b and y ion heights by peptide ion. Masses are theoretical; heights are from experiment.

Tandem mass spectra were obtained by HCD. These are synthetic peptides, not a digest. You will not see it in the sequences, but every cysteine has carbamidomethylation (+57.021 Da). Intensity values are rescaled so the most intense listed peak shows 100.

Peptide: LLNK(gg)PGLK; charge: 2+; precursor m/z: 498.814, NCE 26
[770.452,100] [y6], [414.271,51] [y4], [227.175,27] [b2], [442.272,21] [y7^2], [883.536,17] [y7],
[656.409,16] [y5], [385.730,12] [y6^2], [583.356,12] [b4], [147.113,5] [y1], [341.218,4] [b3],
[850.515,4] [b7], [317.218,2] [y3], [260.197,1] [y2]

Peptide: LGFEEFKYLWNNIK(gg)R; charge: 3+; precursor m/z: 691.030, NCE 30
[979.500,100] [y14^2], [758.427,63] [y5], [877.455,56] [y12^2], [944.506,48] [y6], [644.384,40] [y4],
[950.989,37] [y13^2], [748.412,36] [y10^2], [812.933,35] [y11^2], [417.257,27] [y2], [1220.653,24] [y8],
[171.113,23] [b2], [175.119,20] [y1], [1057.590,20] [y7], [674.878,19] [y9^2], [1014.493,19] [b8],
[1127.577,18] [b9], [530.341,15] [y3], [447.224,13] [b4], [379.717,10] [y5^2], [318.181,8] [b3]

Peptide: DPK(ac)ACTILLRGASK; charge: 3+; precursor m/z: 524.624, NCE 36
[744.473,100] [y7], [595.340,77] [y11^2], [383.193,52] [b3], [631.389,51] [y6], [958.604,51] [y9],
[559.821,45] [y10^2], [857.557,43] [y8], [479.806,21] [y9^2], [680.392,21] [y12^2], [147.113,17] [y1],
[1118.635,16] [y10], [454.230,15] [b4], [518.305,15] [y5], [234.145,14] [y2], [372.740,11] [y7^2],
[429.282,10] [y8^2], [362.203,8] [y4], [1189.672,8] [y11], [213.087,7] [b2], [715.308,6] [b6],
[614.260,4] [b5], [728.919,2] [y13^2]

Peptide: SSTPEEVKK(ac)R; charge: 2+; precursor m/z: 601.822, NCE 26
[464.267,100] [y7^2], [927.526,37] [y7], [514.790,27] [y8^2], [701.430,5] [y5], [830.473,5] [y6],
[473.319,4] [y3], [572.388,4] [y4], [175.071,3] [b2], [175.119,3] [y1], [558.306,3] [y9^2],
[276.119,2] [b3], [1028.573,2] [y8]

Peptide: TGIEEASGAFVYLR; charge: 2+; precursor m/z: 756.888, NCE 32
[912.494,100] [y8], [983.531,85] [y9], [1112.573,64] [y10], [1241.616,60] [y11], [825.462,56] [y7],
[272.160,27] [b3], [697.403,24] [y5], [451.266,22] [y3], [401.203,16] [b4], [175.119,15] [y1],
[550.335,14] [y4], [768.440,14] [y6], [159.076,13] [b2], [288.203,8] [y2], [530.246,7] [b5],
[601.283,3] [b6], [1354.700,2] [y12], [816.373,1] [b9], [1411.722,1] [y13]

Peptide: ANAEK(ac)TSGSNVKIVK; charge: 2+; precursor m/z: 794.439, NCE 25
[1032.605,100] [y10], [701.899,71] [y13^2], [666.380,60] [y12^2], [147.113,57] [y1], [931.557,57] [y9],
[1202.710,43] [y11], [556.273,41] [b5], [1441.765,40] [b14], [1101.517,36] [b11], [487.360,34] [y4],
[359.265,20] [y3], [671.852,20] [b13^2], [246.181,18] [y2], [758.920,16] [y14^2], [844.525,16] [y8],
[721.386,15] [b14^2], [186.087,14] [b2], [601.859,13] [y11^2]

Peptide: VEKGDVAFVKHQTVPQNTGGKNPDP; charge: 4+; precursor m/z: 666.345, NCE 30
[769.920,100] [b14^2], [116.071,78] [y1], [684.331,60] [y7], [562.770,35] [y11^2], [849.770,25] [b24^3],
[785.379,23] [y8], [899.422,20] [y9], [229.118,17] [b2], [626.667,17] [b17^3], [588.653,15] [b16^3],
[660.350,15] [b18^3], [720.386,15] [b13^2], [882.476,13] [b16^2], [328.150,11] [y3], [513.616,11] [b14^3],
[628.330,10] [b6], [846.436,9] [b8], [939.497,9] [b17^2], [231.098,8] [y2], [442.193,8] [y4],
[945.504,8] [b9], [655.338,7] [y18^3], [699.367,7] [b7], [480.593,6] [b13^3], [529.262,5] [b5],
[545.967,5] [b15^3], [570.288,4] [y5], [605.833,4] [b11^2], [1124.533,4] [y11], [473.256,3] [b9^2]

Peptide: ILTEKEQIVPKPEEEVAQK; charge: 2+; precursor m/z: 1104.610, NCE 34
[1154.605,100] [y10], [929.457,59] [y8], [1054.614,37] [b9], [842.462,32] [b7], [955.546,31] [b8],
[1253.674,30] [y11], [714.403,29] [b6], [227.175,23] [b2], [346.208,22] [y3], [1366.758,13] [y12],
[445.277,12] [y4], [574.320,11] [y5], [275.171,10] [y2], [328.223,10] [b3], [1623.859,10] [y14],
[703.362,9] [y6], [147.113,8] [y1], [457.266,8] [b4], [1057.552,7] [y9], [585.361,6] [b5],
[876.481,6] [y15^2], [991.526,6] [y17^2], [1494.816,5] [y13], [1031.557,4] [b18^2], [1048.068,4] [y18^2],
[812.433,3] [y14^2], [941.002,3] [y16^2], [1751.954,3] [y15], [1763.943,3] [b15]

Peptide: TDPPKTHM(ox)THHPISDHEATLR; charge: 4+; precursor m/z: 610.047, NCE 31
[741.036,100] [y19^3], [569.796,72] [y10^2], [708.685,59] [y18^3], [217.082,41] [b2], [460.288,41] [y4],
[589.330,35] [y5], [363.698,20] [y6^2], [638.326,17] [y11^2], [1138.585,17] [y10], [928.448,12] [y8],
[633.636,11] [y16^3], [676.334,11] [y17^3], [464.728,10] [y8^2], [726.389,10] [y6], [389.251,9] [y3],
[175.119,7] [y1], [425.886,7] [y11^3], [599.953,6] [y15^3], [471.573,4] [y12^3], [521.270,4] [y9^2],
[757.379,4] [y13^2], [856.396,4] [b15^2], [554.267,3] [y14^3], [616.953,3] [b16^3], [659.967,3] [b17^3],
[949.950,3] [y16^2], [314.135,2] [b3], [421.212,2] [y7^2], [505.255,2] [y13^3], [650.299,2] [b11^2],
[706.855,2] [y12^2], [779.378,2] [y20^3], [1041.532,2] [y9], [1062.524,2] [y18^2], [288.203,1] [y2],
[380.200,1] [y10^3]

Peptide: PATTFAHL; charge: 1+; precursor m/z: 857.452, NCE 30
[269.161,100] [y2], [726.357,52] [b7], [589.298,35] [b6], [340.198,32] [y3], [487.266,25] [y4],
[270.145,24] [b3], [518.261,17] [b5], [371.193,14] [b4], [689.362,13] [y6], [588.314,12] [y5],
[169.097,10] [b2], [760.399,3] [y7]

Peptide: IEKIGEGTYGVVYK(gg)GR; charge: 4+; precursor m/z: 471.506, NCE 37
[637.342,100] [y4], [474.278,46] [y3], [736.410,38] [y5], [232.140,26] [y2], [175.119,9] [y1],
[319.174,8] [y4^2], [243.134,7] [b2], [892.500,6] [y7], [828.446,5] [b8], [1048.531,5] [b10],
[371.229,4] [b3], [835.478,4] [y6], [484.313,3] [b4], [727.398,3] [b7], [368.709,2] [y5^2],
[541.334,2] [b5], [670.377,2] [b6], [414.727,1] [b8^2], [885.463,1] [y15^2], [1055.563,1] [y8]

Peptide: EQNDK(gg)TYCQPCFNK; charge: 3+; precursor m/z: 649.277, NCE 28
[665.308,100] [y5], [953.397,30] [y7], [793.366,13] [y6], [333.157,12] [y5^2], [844.861,11] [y12^2],
[1116.460,11] [y8], [408.224,9] [y3], [568.255,8] [y4], [261.156,7] [y2], [258.108,6] [b2],
[477.202,6] [y7^2], [730.326,6] [y10^2], [147.113,5] [y1], [1217.508,5] [y9], [558.734,4] [y8^2],
[787.840,4] [y11^2], [830.364,3] [b6], [1153.458,2] [b8]

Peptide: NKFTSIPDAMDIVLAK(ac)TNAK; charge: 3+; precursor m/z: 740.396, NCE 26
[787.467,100] [y7], [674.383,93] [y6], [886.536,65] [y8], [691.377,57] [b6], [1220.562,47] [b11],
[603.346,40] [y5], [610.784,20] [b11^2], [433.241,18] [y4], [1114.647,17] [y10], [1333.646,17] [b12],
[394.237,15] [y7^2], [332.193,14] [y3], [974.494,14] [b9], [667.326,13] [b12^2], [764.906,12] [y14^2],
[147.113,11] [y1], [999.620,8] [y9], [1432.714,8] [b13], [443.771,7] [y8^2], [1105.535,7] [b10],
[487.751,4] [b9^2], [903.457,4] [b8], [218.150,3] [y2], [302.177,3] [y5^2], [337.695,3] [y6^2],
[491.261,3] [b4], [578.293,3] [b5], [716.861,3] [b13^2], [243.145,2] [b2]